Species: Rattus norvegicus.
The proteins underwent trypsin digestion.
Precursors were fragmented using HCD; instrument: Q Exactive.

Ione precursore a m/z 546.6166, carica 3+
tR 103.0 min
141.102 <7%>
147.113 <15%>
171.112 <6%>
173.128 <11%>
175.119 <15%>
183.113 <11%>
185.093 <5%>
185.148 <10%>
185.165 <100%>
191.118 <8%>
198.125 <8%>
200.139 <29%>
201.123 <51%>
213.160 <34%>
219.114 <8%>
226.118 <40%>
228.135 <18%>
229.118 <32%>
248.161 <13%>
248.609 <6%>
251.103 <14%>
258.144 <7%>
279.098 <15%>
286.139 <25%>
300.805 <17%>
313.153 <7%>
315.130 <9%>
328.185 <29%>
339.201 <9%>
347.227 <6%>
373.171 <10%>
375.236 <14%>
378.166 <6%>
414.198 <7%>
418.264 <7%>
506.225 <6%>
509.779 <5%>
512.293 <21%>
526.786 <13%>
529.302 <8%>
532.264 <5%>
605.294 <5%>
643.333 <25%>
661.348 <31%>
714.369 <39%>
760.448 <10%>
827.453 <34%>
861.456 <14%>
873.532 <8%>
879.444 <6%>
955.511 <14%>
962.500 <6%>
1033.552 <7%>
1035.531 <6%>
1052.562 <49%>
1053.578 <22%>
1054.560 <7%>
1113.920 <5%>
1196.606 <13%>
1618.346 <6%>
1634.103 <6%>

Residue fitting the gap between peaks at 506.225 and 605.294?
With a residue mass of 99.068, valine (V) matches the gap of 99.069.

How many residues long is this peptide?
The peptide is 15 residues long.

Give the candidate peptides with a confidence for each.
NLDYVATSINEAVTK (confident)

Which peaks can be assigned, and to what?
201.123 y4-NH3++
661.348 y6
200.139 a2
643.333 y6-H2O
228.135 b2
147.113 y1
861.456 y8
248.161 y2
315.130 NEA internal
529.302 y5-H2O
1033.552 y10
418.264 y4
414.198 NEAV internal
378.166 DYV internal
347.227 y3
506.225 b4
962.500 y9
605.294 b5